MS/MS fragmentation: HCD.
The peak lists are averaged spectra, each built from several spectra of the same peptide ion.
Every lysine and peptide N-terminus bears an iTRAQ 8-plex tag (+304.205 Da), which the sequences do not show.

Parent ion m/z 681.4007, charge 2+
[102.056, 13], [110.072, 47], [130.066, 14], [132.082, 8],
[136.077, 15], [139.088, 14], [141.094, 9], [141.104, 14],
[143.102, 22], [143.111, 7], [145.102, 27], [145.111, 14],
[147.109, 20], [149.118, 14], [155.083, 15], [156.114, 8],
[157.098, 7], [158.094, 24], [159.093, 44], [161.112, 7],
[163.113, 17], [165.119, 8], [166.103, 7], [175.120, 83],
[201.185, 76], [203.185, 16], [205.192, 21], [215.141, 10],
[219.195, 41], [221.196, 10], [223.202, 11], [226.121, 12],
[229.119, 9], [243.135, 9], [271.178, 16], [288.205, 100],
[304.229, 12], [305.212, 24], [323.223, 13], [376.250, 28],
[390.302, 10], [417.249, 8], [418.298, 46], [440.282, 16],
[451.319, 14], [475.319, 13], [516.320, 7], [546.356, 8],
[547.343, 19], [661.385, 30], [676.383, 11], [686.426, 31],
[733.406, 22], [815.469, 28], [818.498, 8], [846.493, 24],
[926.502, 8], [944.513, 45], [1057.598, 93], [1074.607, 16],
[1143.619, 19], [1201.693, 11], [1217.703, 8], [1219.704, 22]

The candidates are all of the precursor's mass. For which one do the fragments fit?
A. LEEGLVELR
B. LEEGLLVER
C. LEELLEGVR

A, peptide LEEGLVELR. The b and y ions that match come to 13 for A, 10 for B and 7 for C.

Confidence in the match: almost certain
What each peak is: imm(E) = 102.06, y1-NH3+ = 158.09, y1+ = 175.12, y2-NH3+ = 271.18, y2+ = 288.21, cleaved tag = 305.21, a1+ = 390.30, y3+ = 417.25, b1+ = 418.30, y4+ = 516.32, b2+ = 547.34, b3+ = 676.38, y6+ = 686.43, b4+ = 733.41, y7+ = 815.47, a5+ = 818.50, b5+ = 846.49, y8-H2O+ = 926.50, y8+ = 944.51, b7+ = 1074.61